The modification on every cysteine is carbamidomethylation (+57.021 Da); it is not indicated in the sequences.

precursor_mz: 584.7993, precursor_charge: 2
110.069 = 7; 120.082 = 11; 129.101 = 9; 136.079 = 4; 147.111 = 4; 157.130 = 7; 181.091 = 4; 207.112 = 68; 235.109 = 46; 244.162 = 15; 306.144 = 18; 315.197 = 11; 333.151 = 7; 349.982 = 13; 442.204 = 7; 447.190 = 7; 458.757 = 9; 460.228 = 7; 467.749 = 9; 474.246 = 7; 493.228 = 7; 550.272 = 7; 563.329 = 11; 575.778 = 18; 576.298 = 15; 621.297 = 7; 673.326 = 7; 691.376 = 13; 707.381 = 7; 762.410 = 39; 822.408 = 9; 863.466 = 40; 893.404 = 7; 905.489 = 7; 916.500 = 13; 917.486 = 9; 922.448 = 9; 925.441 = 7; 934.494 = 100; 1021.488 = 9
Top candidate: SFATAQFTAPK
Posterior probability: 0.90
PTMs: none
Molecular formula: C54H81N13O16
Mass error: -7.2 ppm
Residues whose order the peaks leave open: S1-F2, F7-T8
What each peak is:
110.069 = 7 (?); 120.082 = 11 (F immonium); 129.101 = 9 (y(1)-H2O); 136.079 = 4 (?); 147.111 = 4 (y(1)); 157.130 = 7 (?); 181.091 = 4 (?); 207.112 = 68 (a(2)); 235.109 = 46 (b(2)); 244.162 = 15 (y(2)); 306.144 = 18 (b(3)); 315.197 = 11 (y(3)); 333.151 = 7 (?); 349.982 = 13 (?); 442.204 = 7 (?); 447.190 = 7 (?); 458.757 = 9 (?); 460.228 = 7 (b(5)-H2O); 467.749 = 9 (y(9) 2+); 474.246 = 7 (?); 493.228 = 7 (?); 550.272 = 7 (?); 563.329 = 11 (y(5)); 575.778 = 18 (?); 576.298 = 15 (parent-NH3 2+); 621.297 = 7 (?); 673.326 = 7 (?); 691.376 = 13 (y(6)); 707.381 = 7 (?); 762.410 = 39 (y(7)); 822.408 = 9 (?); 863.466 = 40 (y(8)); 893.404 = 7 (?); 905.489 = 7 (?); 916.500 = 13 (y(9)-H2O); 917.486 = 9 (y(9)-NH3); 922.448 = 9 (?); 925.441 = 7 (b(9)); 934.494 = 100 (y(9)); 1021.488 = 9 (?)

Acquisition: Experimental condition: organism: Schwanniomyces etchellsii; strain: CECT 11406; material: yeast cells. The protein sample was treated with trypsin for digestion. Recorded on TripleTOF 6600+.